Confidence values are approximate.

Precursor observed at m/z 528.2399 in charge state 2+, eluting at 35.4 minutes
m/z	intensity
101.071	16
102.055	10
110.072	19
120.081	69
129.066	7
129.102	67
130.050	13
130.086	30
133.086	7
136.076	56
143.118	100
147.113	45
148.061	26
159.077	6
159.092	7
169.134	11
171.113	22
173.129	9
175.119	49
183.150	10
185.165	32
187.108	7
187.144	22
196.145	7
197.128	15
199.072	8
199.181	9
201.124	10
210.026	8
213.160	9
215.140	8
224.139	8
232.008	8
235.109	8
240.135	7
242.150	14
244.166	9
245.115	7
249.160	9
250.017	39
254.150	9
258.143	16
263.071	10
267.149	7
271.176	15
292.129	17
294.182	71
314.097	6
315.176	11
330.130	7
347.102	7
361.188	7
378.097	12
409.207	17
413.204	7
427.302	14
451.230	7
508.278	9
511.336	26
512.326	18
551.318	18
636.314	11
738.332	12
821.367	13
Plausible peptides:
1. GLM(ox)DDVDFK - near certain, 99%
Modifications: oxidation on M3; Calculated mass: 1054.4641 Da; Matched intensity: 41%; Cleavages seen: 6 of 8; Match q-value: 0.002; Protein match: Hypoxia up-regulated protein 1 (Hyou1, Q9JKR6); Taxon: Mus musculus; Cleavage: one end was not made by the enzyme; Order not fixed by the main ion series: G1-L2
Identified fragments: y1 (147.11), y2 (294.18), y3 (409.21), y4 (508.28), y6 (738.33), b2 (171.11), y1-H2O (129.10), y1-NH3 (130.09), y7-CH4SO (821.37), b3-CH4SO (254.15), a2 (143.12), int DDV (330.13), int M(ox)DD (378.10), Imm-F (120.08)

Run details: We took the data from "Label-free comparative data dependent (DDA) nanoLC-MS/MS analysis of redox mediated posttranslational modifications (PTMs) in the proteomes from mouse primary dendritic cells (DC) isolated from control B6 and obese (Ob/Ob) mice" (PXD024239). Source organism: Mus musculus. Peptides were generated by digestion with trypsin. Note that the instrument was Q Exactive HF.